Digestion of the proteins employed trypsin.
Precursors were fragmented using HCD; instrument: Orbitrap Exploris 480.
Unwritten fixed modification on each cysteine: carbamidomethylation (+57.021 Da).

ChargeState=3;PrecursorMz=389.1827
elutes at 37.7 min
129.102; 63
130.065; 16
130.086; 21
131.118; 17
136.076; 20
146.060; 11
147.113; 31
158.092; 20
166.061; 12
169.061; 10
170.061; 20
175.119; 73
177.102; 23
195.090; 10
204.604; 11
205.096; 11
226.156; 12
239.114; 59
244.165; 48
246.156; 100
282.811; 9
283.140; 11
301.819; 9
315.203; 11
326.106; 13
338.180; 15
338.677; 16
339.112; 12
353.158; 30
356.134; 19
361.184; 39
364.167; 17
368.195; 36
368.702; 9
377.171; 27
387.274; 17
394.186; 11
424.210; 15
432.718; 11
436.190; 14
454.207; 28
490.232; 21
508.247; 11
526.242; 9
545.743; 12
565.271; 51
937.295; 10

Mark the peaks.
175.119 is y1+ | 246.156 is y2+ | 361.184 is y3+ | 508.247 is y4+ | 565.271 is y5+ | 283.140 is y5++ | 239.114 is b2+ | 353.158 is b3+ | 454.207 is b4+ | 158.092 is y1-NH3+ | 490.232 is y4-H2O+ | 436.190 is b4-H2O+ | 394.186 is b7-H2O++ | 177.102 is FG-CO internal | 205.096 is FG internal

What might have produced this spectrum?
THNTFGFDAR
Confidence: 99%
Close rivals: none close

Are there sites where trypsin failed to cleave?
Zero missed sites.

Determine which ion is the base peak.
At m/z 246.156 the ion is y2+, which denotes the last 2 residues (AR), charge 1+.

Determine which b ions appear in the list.
b2, b3 and b4.